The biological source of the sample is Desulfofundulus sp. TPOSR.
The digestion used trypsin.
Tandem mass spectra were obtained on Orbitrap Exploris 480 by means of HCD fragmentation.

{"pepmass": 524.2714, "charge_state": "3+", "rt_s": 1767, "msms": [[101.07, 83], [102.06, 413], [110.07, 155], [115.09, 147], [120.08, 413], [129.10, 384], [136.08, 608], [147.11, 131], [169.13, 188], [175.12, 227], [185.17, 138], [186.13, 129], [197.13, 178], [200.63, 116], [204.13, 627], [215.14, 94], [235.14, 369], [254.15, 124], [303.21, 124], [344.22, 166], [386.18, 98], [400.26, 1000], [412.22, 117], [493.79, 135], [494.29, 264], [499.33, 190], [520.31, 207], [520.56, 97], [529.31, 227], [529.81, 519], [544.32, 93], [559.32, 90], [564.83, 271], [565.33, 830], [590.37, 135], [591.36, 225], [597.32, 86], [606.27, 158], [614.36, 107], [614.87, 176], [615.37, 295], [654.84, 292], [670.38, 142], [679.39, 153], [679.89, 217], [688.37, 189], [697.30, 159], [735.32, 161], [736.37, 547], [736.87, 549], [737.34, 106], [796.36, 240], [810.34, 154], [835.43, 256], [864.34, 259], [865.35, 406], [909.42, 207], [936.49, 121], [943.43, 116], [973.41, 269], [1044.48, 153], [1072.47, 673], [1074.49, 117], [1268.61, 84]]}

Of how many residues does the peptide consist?
The peptide is 13 residues long.

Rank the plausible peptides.
* VYDRFDFEVPVGK: high

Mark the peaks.
E immonium 102.06
F immonium 120.08
y1-H2O 129.10
Y immonium 136.08
y1 147.11
y2-H2O 186.13
y4(2+) 200.63
y2 204.13
a2 235.14
PVG internal 254.15
y3 303.21
y4 400.26
y5 499.33
y10(2+) 597.32
y11(2+) 654.84
y12(2+) 736.37
y12(2+) 13C 736.87
b6 796.36
b7 943.43
a8 1044.48
b8 1072.47
b10 1268.61

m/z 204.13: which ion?
m/z 204.13 is due to y2, that is, the last 2 residues (GK), charge 1+.

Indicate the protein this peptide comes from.
NADH-quinone oxidoreductase subunit D (nuoD, A0A1M6KVT4, Desulfofundulus thermosubterraneus), residues 236 to 248.

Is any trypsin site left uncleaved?
The peptide has 1, after R4.

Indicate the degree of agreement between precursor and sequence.
Theory gives m/z 524.2682; the error is then +6.1 ppm.